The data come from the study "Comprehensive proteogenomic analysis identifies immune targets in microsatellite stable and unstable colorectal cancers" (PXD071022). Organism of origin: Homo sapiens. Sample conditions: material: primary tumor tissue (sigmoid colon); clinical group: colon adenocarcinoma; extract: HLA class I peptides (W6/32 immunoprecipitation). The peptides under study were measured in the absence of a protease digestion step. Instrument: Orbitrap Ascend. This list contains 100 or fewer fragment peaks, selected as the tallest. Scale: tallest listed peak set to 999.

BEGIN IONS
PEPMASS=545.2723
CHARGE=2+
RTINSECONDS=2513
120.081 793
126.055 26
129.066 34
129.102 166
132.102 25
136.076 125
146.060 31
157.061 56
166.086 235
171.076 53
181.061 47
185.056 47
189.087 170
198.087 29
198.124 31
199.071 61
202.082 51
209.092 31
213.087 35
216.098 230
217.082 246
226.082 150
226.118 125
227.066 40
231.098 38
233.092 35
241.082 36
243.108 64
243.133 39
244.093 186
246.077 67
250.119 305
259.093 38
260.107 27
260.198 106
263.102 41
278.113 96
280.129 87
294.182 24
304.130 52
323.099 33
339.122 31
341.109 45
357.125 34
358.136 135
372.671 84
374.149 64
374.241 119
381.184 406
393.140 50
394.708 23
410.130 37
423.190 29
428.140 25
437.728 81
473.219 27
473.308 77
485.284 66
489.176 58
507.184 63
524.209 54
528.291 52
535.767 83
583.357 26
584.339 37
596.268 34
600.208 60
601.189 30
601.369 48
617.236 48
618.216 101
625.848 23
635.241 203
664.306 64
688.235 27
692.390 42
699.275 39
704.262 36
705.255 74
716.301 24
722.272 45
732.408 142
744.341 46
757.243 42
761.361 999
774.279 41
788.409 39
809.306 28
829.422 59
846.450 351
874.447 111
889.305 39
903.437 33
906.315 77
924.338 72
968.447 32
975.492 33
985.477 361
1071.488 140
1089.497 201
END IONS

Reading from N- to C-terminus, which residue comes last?
L/I (leucine or isoleucine).

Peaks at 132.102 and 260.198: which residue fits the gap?
The gap equals 128.096 and corresponds to lysine (K), which has a residue mass of 128.095.

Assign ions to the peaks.
132.10 -> y1 +I | 260.20 -> y2 +K | 374.24 -> y3 +N | 473.31 -> y4 +V | 601.37 -> y5 +Q | 732.41 -> y6 +M | 846.45 -> y7 +N | 975.49 -> y8 +E | 244.09 -> b2 +NE | 358.14 -> b3 +N | 489.18 -> b4 +M | 617.24 -> b5 +Q | 716.30 -> b6 +V | 584.34 -> y5-17 | 829.42 -> y7-17 | 226.08 -> b2-18 | 227.07 -> b2-17 | 341.11 -> b3-17 | 600.21 -> b5-17 | 699.28 -> b6-17 | 216.10 -> a2 | 374.15 -> int. NMQ | 473.22 -> int. NMQV

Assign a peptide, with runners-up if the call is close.
NENMQVNKI
Estimated confidence: 99%

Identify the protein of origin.
DNA topoisomerase 2-alpha (TOP2A, P11388), residues 10 to 18.

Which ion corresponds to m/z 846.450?
The signal at m/z 846.450 is annotated y7: the last 7 residues (NMQVNKI), charge 1+.

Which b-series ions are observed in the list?
b2, b3, b4, b5 and b6.

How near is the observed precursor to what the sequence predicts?
The calculated m/z equals 545.2715; accordingly, the error equals +1.5 ppm.